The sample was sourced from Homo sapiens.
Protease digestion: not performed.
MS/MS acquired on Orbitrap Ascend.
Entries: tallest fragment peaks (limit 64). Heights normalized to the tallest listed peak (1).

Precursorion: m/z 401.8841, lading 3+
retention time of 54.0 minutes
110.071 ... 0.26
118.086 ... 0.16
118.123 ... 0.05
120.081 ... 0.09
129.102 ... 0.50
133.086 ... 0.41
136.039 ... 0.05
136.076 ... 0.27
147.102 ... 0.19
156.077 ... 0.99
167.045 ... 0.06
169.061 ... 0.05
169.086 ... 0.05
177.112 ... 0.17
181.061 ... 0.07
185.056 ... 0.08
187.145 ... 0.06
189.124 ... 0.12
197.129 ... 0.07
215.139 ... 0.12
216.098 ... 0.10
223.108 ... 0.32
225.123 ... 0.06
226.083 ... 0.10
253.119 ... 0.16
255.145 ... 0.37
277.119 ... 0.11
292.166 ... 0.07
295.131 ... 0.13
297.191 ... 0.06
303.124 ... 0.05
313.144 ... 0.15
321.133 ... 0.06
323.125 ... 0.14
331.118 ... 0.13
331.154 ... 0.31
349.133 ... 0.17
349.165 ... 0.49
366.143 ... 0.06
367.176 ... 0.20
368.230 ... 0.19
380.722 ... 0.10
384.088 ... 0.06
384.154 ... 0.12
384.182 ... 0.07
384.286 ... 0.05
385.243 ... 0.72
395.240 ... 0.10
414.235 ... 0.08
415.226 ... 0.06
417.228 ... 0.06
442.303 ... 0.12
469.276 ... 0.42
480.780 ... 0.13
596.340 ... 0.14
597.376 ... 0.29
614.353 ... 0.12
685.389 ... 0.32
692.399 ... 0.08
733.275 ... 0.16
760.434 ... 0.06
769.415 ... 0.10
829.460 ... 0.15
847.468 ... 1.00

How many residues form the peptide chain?
Length: 10 residues.

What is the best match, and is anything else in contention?
NELSYKTIVH
Confidence in the match: near certain

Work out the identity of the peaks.
110.07 -> imm(H), 136.08 -> imm(Y), 156.08 -> y1, 216.10 -> a2, 226.08 -> b2-H2O, 255.15 -> y2, 368.23 -> y3, 380.72 -> y6(2+), 442.30 -> int. KTIV, 469.28 -> y4, 480.78 -> y8(2+), 597.38 -> y5, 760.43 -> y6, 829.46 -> y7-H2O, 847.47 -> y7

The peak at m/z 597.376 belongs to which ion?
The peak at m/z 597.376 is assigned to y5, which represents the last 5 residues (KTIVH), charge 1+.

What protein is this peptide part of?
COP9 signalosome complex subunit 4 (COPS4, Q9BT78), residues 209 to 218.

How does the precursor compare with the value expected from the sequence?
We calculate m/z 401.8838, so the error is +0.8 ppm.

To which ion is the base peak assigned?
You are looking at y7 at m/z 847.468, which corresponds to the last 7 residues (SYKTIVH), charge 1+.